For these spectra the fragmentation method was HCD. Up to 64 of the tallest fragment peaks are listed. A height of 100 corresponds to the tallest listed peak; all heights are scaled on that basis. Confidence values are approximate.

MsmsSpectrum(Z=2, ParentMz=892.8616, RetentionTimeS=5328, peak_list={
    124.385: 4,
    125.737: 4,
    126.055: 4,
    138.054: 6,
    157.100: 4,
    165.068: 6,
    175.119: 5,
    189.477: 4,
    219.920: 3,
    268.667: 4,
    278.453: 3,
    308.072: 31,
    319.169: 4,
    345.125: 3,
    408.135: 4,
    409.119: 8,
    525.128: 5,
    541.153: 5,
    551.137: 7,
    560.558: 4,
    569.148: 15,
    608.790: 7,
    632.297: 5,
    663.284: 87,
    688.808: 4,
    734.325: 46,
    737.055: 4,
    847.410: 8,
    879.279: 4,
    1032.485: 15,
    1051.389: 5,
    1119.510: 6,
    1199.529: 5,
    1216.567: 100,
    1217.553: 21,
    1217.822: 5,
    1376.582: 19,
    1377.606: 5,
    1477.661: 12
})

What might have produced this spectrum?
M[Oxidation]C[Carbamidomethyl]TC[Carbamidomethyl]PSGQIAPSC[Carbamidomethyl]GSR
Probability: 99%
Runners-up: nothing close

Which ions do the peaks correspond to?
175.119  y1
319.169  y3
663.284  y6
734.325  y7
847.410  y8
1032.485  y10
1119.510  y11
1216.567  y12
608.790  y12++
1376.582  y13
688.808  y13++
1477.661  y14
308.072  b2
409.119  b3
569.148  b4
1051.389  b9
1199.529  y12-NH3
551.137  b4-H2O
541.153  a4

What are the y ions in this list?
y1, y3, y6, y7, y8, y10, y11, y12, y13 and y14.

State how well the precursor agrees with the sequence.
Error in ppm: -1.3 (calculated m/z 892.8628).